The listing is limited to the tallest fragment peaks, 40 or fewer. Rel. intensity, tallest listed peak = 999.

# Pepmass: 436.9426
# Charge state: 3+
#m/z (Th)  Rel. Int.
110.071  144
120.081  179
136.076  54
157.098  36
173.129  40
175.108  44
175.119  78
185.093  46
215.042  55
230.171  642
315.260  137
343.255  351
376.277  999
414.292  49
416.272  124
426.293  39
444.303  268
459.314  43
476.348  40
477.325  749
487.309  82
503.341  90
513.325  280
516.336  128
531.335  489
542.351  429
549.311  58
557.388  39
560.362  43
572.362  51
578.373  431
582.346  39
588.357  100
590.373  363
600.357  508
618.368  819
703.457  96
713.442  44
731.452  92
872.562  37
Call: [TMT6plex]-LTSSLTTK[TMT6plex]
Confidence in the match: toss-up, 50%
Other contenders: [TMT6plex]-LTSSITTK[TMT6plex] (toss-up, 50%)
Measured neutral mass: 1307.806 Da
Peak labels, taking the likeliest candidate: 376.28 -> y1 | 618.37 -> b4 | 477.33 -> y2 | 230.17 -> whole tag | 600.36 -> b4-H2O | 531.34 -> b3 | 578.37 -> y3 | 590.37 -> a4 | 343.26 -> b1 | 513.33 -> b3-H2O | 444.30 -> b2 | 315.26 -> a1 | 703.46 -> a5 | 731.45 -> b5 | 503.34 -> a3 | 713.44 -> b5-H2O | 560.36 -> y3-H2O | 459.31 -> y2-H2O | 426.29 -> b2-H2O

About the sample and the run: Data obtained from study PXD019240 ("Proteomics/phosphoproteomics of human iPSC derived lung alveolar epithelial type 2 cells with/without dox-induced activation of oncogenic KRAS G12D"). The sample originates from Homo sapiens. Conditions of this sample: strain: iPSC line with NKX2-1 GFP and SFTPC tdTomato reporters; material: iPSC-derived alveolar epithelial type 2 cells; genotype: doxycycline-inducible KRAS G12D in AAVS1; extract: whole proteome; tmt mix: doxycycline vs vehicle. Proteolytic enzyme: trypsin. Spectrometer: Q Exactive HF-X. Processing: isotope clusters collapsed and converted to charge 1; other peaks left as measured.